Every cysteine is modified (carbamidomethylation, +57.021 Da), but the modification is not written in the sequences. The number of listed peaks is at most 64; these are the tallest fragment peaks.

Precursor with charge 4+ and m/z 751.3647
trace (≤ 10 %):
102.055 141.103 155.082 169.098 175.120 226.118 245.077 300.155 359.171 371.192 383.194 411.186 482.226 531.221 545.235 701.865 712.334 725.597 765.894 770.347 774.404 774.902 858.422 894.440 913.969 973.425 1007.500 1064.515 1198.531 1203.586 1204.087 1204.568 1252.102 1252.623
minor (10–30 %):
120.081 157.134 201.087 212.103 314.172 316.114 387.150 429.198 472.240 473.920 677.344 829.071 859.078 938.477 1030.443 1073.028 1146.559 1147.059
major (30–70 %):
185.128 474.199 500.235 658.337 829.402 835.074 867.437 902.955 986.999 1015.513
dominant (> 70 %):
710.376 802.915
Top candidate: LAEDAPNFDGPAAEGQPGQKQ(+0.98)STTFRRL [45%]; or LAEDAPNFDGPAAEGQPGQ(+0.98)KQSTTFRRL [40%]
The fragments leave the site open.
Protein match: Eukaryotic translation initiation factor 4 gamma 2 (EIF4G2, P78344)
Residues: 139-166
Taxon: Homo sapiens
Observed mass: 3001.430 Da
Peaks accounted for (first sequence):
102.06	immonium E
120.08	immonium F
157.13	a2
185.13	b2
226.12	internal QP
314.17	b3
387.15	internal AEDA
411.19	b4-H2O
429.20	b4
473.92	y12+++
482.23	b5-H2O
500.24	b5
658.34	y18+++
677.34	y19+++
701.87	y12-NH3++
710.38	y12++
765.89	y13-NH3++
774.40	y13++
774.90	y13++ isotope
802.92	y14++
835.07	y23+++
858.42	y15-H2O++
867.44	y15++
894.44	y16-NH3++
902.96	y16++
938.48	y17++
973.43	b9
987.00	y18++
1015.51	y19++
1030.44	b10
1064.52	y20-NH3++
1073.03	y20++
1146.56	y21++
1147.06	y21++ isotope
1198.53	b12
1203.59	y22++
1204.09	y22++ isotope
1252.10	y23++

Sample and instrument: The sample is from Homo sapiens. Sample conditions: strain: Jurkat; extract: K-GG peptide immunoprecipitation; method: SILAC triple labelling (light/medium/heavy), basic reversed-phase fractionation; fraction: basic reversed-phase fraction 6. Fragmented by HCD.